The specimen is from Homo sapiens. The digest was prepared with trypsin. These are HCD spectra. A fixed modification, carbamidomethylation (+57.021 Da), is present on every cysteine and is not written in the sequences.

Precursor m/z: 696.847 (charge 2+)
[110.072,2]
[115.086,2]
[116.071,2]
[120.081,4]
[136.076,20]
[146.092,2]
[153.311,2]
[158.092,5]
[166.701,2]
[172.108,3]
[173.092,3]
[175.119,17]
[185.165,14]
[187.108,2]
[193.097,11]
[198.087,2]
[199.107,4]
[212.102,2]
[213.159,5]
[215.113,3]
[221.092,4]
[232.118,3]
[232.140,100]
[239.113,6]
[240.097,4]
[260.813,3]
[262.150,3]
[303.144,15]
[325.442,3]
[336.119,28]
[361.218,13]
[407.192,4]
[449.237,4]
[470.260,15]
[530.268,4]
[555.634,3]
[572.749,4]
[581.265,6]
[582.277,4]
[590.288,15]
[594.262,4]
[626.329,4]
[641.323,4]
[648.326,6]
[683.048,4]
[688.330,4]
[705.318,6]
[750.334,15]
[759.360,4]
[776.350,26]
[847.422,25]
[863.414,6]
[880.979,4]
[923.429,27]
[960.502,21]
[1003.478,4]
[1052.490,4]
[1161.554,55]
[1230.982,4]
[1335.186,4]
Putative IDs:
* VLQQ(deam)FADNDVSR | tentative, 40%
* VLQ(deam)QFADNDVSR | doubtful, 30%
* VLQQFADNDVSR with an M+1 precursor | doubtful, 20%
Organism: Homo sapiens
Observed mass: 1391.679 Da
Assignments (first sequence): imm. F 120.081, y1-NH3 158.092, y1 175.119, a2 185.165, b2 213.159, y2 262.150, y3 361.218, b4 470.260, y5 590.288, parent-NH3^2 688.330, y6 705.318, y7 776.350